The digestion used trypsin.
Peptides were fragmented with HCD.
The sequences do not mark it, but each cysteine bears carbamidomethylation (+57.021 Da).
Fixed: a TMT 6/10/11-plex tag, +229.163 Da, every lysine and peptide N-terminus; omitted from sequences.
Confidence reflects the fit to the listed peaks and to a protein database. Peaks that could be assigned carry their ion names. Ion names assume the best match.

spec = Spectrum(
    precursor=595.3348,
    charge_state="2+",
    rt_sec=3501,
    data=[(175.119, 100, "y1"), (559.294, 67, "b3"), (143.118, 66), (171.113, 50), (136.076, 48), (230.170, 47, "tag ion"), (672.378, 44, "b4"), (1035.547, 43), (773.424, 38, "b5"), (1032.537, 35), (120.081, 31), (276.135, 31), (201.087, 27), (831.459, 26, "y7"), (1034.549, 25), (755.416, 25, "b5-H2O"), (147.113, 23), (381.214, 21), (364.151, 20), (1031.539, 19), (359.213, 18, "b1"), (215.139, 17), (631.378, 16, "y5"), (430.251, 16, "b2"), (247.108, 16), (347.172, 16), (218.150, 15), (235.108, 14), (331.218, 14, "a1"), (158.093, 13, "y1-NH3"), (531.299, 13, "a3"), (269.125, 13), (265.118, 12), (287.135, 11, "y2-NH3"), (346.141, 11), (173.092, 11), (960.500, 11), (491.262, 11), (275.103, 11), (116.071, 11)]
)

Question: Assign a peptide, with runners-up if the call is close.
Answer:
#1 EAELTLER - 0.99

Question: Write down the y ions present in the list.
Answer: y1, y5 and y7.